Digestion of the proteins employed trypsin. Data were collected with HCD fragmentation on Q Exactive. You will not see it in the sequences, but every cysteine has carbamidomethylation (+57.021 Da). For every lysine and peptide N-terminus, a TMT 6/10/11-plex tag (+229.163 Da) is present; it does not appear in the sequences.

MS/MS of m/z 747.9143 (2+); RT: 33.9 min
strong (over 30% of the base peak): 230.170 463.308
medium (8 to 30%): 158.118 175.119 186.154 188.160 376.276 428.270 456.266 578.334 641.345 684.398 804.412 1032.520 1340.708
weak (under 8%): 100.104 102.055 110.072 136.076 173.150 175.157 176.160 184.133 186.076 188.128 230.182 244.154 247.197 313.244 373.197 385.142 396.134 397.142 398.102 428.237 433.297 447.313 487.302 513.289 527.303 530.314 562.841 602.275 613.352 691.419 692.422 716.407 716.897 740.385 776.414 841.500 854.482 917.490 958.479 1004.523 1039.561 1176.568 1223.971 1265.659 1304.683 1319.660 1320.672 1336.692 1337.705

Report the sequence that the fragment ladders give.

In neutral form, the 2+ precursor at m/z 747.9143 has a mass of 1493.814 Da.

With water plus a proton (19.018) as the starting point, the y ladder from the C-terminus reads:
y1 376.276: +357.258 = K(+229.16)
y2 463.308: +87.032 = S
y3 578.334: +115.026 = D
y4 691.419: +113.085 = L/I
y5 854.482: +163.063 = Y
y7 1039.561: +185.079 = maybe A + N, or G + Q; order not shown
Subtract the last y ion from the whole peptide (MH+): 455.26 = maybe E + P, after taking off the terminal +229.16; order not shown

b series, reading in from the N-terminus, initial value a proton (1.007):
b2 456.266: +455.259 = maybe E + P, after taking off the terminal +229.16; order not shown
b3 513.289: +57.023 = G
b4 641.345: +128.056 = Q
b5 804.412: +163.067 = Y
b6 917.490: +113.078 = L/I
b7 1032.520: +115.030 = D
What is left from the last b ion to MH+ less water: 444.29 = maybe K(+229.16) + S; order not shown

Together the steps give (455.259 Da)GQYLDSK, with each open stretch written as its mass. Any L could be I.

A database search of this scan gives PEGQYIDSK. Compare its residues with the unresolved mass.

[TMT6plex]-PE weighs 455.258, for the gap of 455.259.
The peptide's calculated mass is 1493.813 Da.

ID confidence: confident, 99%
Fragment matches: y1 = 376.276, y2 = 463.308, y3 = 578.334, y4 = 691.419, y5 = 854.482, y7 = 1039.561, b2 = 456.266, b3 = 513.289, b4 = 641.345, b5 = 804.412, b6 = 917.490, b7 = 1032.520, a2 = 428.270, a4 = 613.352, a5 = 776.414, a7 = 1004.523, imm. E = 102.055, imm. Y = 136.076, tag ion = 230.170